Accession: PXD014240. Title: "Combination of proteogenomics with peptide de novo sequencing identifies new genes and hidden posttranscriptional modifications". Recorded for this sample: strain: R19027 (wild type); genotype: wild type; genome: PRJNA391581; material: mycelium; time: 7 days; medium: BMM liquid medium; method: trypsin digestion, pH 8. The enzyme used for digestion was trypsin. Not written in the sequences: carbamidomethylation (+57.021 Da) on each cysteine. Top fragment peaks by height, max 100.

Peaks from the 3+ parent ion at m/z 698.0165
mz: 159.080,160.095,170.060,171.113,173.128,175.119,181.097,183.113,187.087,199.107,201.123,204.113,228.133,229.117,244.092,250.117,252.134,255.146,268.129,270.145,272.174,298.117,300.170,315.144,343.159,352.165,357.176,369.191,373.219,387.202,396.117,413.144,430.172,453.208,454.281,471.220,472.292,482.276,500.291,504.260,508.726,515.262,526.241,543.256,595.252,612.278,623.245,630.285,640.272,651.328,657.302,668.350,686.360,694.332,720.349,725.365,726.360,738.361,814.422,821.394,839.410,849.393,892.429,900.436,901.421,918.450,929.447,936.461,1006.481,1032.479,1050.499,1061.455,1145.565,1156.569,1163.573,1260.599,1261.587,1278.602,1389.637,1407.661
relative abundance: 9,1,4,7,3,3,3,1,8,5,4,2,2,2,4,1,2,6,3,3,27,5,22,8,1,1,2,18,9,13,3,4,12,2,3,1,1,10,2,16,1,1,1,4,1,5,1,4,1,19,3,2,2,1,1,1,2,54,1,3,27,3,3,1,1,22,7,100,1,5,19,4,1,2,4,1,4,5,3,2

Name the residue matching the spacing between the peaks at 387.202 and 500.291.
The gap comes to 113.089. The residue that fits is leucine or isoleucine (L/I), residue mass 113.084.

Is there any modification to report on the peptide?
No, there is none to report.

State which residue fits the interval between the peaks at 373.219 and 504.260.
The gap comes to 131.041. The residue that fits is methionine (M), residue mass 131.040.

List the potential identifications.
LWSIWQDLNPTSFMTPR (near certain, 99%)

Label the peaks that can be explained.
{"y1": 175.12, "y2": 272.17, "y3": 373.22, "y4": 504.26, "y5": 651.33, "y6": 738.36, "y7": 839.41, "y8": 936.46, "y9": 1050.50, "y10": 1163.57, "y11": 1278.60, "b2": 300.17, "b3": 387.20, "b4": 500.29, "b5": 686.36, "b6": 814.42, "b7": 929.45, "b9": 1156.57, "y2-NH3": 255.15, "y6-H2O": 720.35, "y7-H2O": 821.39, "y8-H2O": 918.45, "y9-H2O": 1032.48, "y10-H2O": 1145.57, "y11-H2O": 1260.60, "y11-NH3": 1261.59, "y12-NH3": 1389.64, "b3-H2O": 369.19, "b4-H2O": 482.28, "b5-H2O": 668.35, "a4": 472.29, "int(PT-CO)": 171.11, "int(SI-CO)": 173.13, "int(PT-H2O)": 181.10, "int(SI-H2O)": 183.11, "int(PT)": 199.11, "int(SI)": 201.12, "int(LN)": 228.13, "int(DL)": 229.12, "int(QD)": 244.09, "int(WQ)": 315.14, "int(DLN)": 343.16, "int(QDL)": 357.18, "int(WQD)": 430.17, "int(QDLN)": 471.22, "int(SIWQ)": 515.26, "int(IWQD)": 543.26}

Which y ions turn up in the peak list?
y1, y2, y3, y4, y5, y6, y7, y8, y9, y10 and y11.

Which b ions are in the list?
b2, b3, b4, b5, b6, b7 and b9.